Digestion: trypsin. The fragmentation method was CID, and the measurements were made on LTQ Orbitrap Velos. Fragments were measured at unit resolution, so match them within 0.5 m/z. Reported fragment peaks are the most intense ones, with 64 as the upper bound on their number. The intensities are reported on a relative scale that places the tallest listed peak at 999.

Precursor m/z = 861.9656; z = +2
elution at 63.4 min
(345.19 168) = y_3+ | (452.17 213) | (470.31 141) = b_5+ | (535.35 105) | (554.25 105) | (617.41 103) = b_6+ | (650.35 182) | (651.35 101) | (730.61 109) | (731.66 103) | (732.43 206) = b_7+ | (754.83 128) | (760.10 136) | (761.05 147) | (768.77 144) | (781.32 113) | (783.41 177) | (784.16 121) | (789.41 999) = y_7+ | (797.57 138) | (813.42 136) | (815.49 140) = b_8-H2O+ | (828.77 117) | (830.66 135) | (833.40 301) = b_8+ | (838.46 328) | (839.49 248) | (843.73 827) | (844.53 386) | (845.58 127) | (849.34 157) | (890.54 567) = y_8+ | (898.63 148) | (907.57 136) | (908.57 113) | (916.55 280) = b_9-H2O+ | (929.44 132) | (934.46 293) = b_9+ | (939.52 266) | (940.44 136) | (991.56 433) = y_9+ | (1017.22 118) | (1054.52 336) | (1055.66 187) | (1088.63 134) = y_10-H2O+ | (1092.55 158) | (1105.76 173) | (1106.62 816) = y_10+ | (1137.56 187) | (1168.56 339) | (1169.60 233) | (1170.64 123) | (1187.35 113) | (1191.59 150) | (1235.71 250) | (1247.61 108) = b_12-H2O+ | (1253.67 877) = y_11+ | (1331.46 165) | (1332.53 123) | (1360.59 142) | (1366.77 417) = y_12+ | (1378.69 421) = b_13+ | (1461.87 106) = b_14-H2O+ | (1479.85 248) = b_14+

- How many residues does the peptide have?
  16 residues long.

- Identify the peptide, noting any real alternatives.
  SVAVLFDTTPAYLTPK
Match probability: 0.99
Next best: none

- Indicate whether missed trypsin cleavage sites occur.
  None.

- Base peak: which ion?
  The ion y_7+ accounts for m/z 789.41: the last 7 residues (PAYLTPK), charge 1+.